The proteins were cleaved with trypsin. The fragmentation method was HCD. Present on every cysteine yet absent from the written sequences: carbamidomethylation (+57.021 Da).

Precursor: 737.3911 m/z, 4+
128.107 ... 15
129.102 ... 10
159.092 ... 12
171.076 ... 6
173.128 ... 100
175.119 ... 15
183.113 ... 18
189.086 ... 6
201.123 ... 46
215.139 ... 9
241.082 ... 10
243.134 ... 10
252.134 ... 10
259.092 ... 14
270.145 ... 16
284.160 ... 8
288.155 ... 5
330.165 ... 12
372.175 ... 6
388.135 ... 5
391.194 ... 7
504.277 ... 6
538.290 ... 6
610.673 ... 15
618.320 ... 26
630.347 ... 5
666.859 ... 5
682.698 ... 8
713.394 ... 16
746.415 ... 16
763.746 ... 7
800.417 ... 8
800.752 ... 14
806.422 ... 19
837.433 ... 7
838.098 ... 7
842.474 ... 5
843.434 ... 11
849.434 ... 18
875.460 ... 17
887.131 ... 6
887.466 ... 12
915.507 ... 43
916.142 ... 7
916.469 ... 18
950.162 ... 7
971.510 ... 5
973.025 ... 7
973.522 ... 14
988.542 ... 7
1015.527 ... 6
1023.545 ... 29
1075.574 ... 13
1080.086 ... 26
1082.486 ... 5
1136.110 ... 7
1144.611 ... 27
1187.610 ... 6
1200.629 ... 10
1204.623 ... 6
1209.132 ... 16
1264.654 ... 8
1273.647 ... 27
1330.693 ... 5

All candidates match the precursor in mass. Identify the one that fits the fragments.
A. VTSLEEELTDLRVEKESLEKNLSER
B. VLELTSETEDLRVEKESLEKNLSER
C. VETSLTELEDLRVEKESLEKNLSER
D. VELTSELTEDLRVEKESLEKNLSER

Answer: A, VTSLEEELTDLRVEKESLEKNLSER. b and y ions matched in the spectrum: 26 for A, 14 for B, 17 for C and 17 for D.

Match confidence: high, 99%
Peak labels:
ion	m/z
int TS-H2O	171.076
a(2)	173.128
y(1)	175.119
b(2)-H2O	183.113
int TS	189.086
b(2)	201.123
int LT	215.139
int EE-H2O	241.082
int LE	243.134
int EE	259.092
b(3)-H2O	270.145
b(3)	288.155
int SLE	330.165
int LEE	372.175
int EEE	388.135
y(3)	391.194
y(4)	504.277
y(9)²⁺	538.290
y(15)³⁺	610.673
y(5)	618.320
y(11)²⁺	666.859
y(17)³⁺	682.698
y(6)	746.415
y(20)³⁺	806.422
y(21)³⁺	849.434
y(7)	875.460
y(22)³⁺	887.131
y(22)³⁺+i	887.466
y(15)²⁺	915.507
y(23)³⁺	916.142
y(23)³⁺+i	916.469
y(8)-NH3	971.510
y(16)²⁺	973.025
y(16)²⁺+i	973.522
y(8)	988.542
y(17)²⁺	1023.545
y(9)	1075.574
y(18)²⁺	1080.086
y(19)²⁺	1144.611
y(10)	1204.623
y(20)²⁺	1209.132
y(21)-H2O²⁺	1264.654
y(21)²⁺	1273.647